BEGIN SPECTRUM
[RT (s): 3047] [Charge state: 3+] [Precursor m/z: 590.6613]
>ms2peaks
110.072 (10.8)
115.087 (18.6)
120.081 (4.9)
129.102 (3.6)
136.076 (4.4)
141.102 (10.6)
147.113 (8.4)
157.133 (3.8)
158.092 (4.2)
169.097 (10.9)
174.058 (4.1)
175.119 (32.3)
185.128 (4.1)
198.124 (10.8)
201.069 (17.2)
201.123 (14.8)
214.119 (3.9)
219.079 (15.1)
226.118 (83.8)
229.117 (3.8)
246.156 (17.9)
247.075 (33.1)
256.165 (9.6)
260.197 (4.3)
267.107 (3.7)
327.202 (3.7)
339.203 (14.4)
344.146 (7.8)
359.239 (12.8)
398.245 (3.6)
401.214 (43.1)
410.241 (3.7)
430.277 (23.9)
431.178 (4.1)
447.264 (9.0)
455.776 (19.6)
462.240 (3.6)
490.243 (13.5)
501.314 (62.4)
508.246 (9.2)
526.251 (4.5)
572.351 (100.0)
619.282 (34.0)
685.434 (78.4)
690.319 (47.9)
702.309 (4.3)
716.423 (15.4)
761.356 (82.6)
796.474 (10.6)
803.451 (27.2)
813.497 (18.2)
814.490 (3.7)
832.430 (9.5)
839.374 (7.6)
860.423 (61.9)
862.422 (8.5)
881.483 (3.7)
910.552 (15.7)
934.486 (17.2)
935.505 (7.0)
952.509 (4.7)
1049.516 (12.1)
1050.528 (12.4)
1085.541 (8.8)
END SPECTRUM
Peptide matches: {"(-17.03)-QLQHEAAVPQLAAALAR": "very high"}
Mods: cyclisation to pyroglutamate on the N-terminus
Mass error: +2.1 ppm
Backbone bonds with an ion: 13 of 16
Protein match: Deoxyhypusine hydroxylase (DOHH, Q9BU89)
Protein positions: 215-231
Organism: Homo sapiens
Measured neutral mass: 1768.962 Da
Residues whose order the peaks leave open: Q1-H4
Peak assignments: 572.351 y6 | 226.118 PQ internal | 761.356 b7 | 685.434 y7 | 501.314 y5 | 860.423 b8 | 690.319 b6 | 619.282 b5 | 175.119 y1 | 430.277 y4 | 455.776 y9²⁺ | 813.497 y8 | 246.156 y2 | 910.552 y9 | 339.203 PQL internal | 490.243 b4 | 359.239 y3 | 198.124 PQ-CO internal | 110.072 imm(H) | 256.165 LAA internal | 832.430 a8 | 447.264 y9-NH3²⁺ | 1085.541 b10 | 158.092 y1-NH3 | 185.128 LA internal | 214.119 AAA internal | 157.133 LA-CO internal | 327.202 LAAA internal | 410.241 PQLA internal | 267.107 HE internal

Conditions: The biological material was derived from Homo sapiens. Precursors were fragmented using HCD.